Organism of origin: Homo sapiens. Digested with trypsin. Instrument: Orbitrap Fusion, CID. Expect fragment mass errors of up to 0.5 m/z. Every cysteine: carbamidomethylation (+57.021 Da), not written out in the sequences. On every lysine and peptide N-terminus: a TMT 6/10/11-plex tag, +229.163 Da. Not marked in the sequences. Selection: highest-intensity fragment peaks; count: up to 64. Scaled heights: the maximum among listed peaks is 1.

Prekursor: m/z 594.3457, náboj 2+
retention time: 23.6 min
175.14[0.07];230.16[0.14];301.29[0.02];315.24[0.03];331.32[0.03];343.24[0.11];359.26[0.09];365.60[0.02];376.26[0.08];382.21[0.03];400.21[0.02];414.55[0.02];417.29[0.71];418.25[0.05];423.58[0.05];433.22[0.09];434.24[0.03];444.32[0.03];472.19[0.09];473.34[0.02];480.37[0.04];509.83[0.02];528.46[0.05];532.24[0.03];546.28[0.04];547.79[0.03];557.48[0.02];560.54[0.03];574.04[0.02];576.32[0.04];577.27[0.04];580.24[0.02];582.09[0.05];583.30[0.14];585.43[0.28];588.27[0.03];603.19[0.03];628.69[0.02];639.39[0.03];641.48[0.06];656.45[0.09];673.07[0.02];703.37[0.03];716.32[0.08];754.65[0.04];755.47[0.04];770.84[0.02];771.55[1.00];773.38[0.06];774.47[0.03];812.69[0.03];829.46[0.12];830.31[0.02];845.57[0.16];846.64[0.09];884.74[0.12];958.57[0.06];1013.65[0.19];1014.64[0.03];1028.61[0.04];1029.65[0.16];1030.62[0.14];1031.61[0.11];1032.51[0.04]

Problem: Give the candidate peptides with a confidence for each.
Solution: ELLADLER, confident, 99%

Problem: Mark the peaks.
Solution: {"y(1)": 175.14, "y(3)": 417.29, "y(4)": 532.24, "y(6)": 716.32, "y(7)": 829.46, "b(1)": 359.26, "b(2)": 472.19, "b(3)": 585.43, "b(4)": 656.45, "b(5)": 771.55, "b(7)": 1013.65, "y(3)-NH3": 400.21, "a(1)": 331.32, "a(2)": 444.32, "a(3)": 557.48, "y(3) iso1": 418.25, "b(2) iso1": 473.34, "y(7) iso1": 830.31, "b(7) iso1": 1014.64}

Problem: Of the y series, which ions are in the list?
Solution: y1, y3, y4, y6 and y7.

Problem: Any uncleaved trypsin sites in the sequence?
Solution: It has none.